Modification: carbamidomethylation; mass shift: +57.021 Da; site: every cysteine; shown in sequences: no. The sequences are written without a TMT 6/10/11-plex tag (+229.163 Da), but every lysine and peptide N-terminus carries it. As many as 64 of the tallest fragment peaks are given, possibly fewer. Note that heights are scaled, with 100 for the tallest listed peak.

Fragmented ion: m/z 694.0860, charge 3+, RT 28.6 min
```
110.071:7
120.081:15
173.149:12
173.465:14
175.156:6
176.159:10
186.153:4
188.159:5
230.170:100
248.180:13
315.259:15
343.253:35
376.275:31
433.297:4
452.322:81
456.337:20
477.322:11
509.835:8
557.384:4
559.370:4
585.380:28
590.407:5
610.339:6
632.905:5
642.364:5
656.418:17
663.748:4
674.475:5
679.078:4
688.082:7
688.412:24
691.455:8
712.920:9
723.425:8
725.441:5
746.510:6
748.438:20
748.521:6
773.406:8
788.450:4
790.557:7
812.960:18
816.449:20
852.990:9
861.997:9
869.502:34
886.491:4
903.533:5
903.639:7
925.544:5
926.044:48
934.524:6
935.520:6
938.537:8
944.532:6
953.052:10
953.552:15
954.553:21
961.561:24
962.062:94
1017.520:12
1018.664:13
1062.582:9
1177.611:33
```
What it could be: no reliable match

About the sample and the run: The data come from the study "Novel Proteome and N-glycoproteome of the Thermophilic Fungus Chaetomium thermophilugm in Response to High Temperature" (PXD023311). Sample origin: Thermochaetoides thermophila. Experimental condition: strain: CGMCC 3.17990; material: mycelium; medium: CCM medium; time: 3 days growth; temperature: 30, 50 and 55 °C mixed in one TMT set; fraction: 16. Protease for the digest: trypsin. Tandem mass spectra were obtained on Q Exactive Plus by means of HCD fragmentation.